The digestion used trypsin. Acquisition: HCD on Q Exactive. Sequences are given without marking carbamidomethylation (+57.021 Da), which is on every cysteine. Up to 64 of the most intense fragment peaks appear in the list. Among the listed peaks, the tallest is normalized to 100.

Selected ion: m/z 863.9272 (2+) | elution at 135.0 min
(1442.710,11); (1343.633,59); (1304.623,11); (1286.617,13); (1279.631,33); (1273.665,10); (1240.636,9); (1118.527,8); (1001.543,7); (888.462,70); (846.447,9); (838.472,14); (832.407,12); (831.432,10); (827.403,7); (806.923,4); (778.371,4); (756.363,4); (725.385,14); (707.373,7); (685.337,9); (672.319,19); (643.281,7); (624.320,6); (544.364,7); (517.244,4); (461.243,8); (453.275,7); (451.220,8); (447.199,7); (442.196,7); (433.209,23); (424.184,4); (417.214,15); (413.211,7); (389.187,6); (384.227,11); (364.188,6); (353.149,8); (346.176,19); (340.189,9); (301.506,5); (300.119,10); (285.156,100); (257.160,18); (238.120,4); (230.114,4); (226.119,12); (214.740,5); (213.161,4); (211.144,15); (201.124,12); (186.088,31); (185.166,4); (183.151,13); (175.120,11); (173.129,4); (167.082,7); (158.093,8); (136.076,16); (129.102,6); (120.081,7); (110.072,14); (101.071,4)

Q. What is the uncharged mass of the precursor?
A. That works out to 1725.840 Da: (m/z − 1.00728) × 2.

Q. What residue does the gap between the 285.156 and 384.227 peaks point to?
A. It works out to 99.071, which fits valine (V) (residue mass 99.068).

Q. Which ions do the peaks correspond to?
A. 643.281 is y5; 756.363 is y6; 827.403 is y7; 1118.527 is y9; 1343.633 is y11; 672.319 is y11^2; 1442.710 is y12; 806.923 is y14^2; 186.088 is b2; 285.156 is b3; 384.227 is b4; 129.102 is y1-18; 1279.631 is y11-64; 158.093 is a2; 257.160 is a3; 389.187 is int(PQY); 517.244 is int(PQYQ); 101.071 is Imm-Q; 120.081 is Imm-F; 136.076 is Imm-Y

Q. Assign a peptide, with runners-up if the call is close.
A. NAVVPQYQALFSM(+15.99)DK (confident)

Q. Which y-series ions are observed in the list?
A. y5, y6, y7, y9, y11, y12 and y14.

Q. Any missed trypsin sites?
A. No missed cleavages.

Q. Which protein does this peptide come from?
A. ATP-dependent clpX-like chaperone, mitochondrial (clpxa, A0A8M9QBU1, Danio rerio), residues 514 to 528 (not unique: other genes encoding it, 3).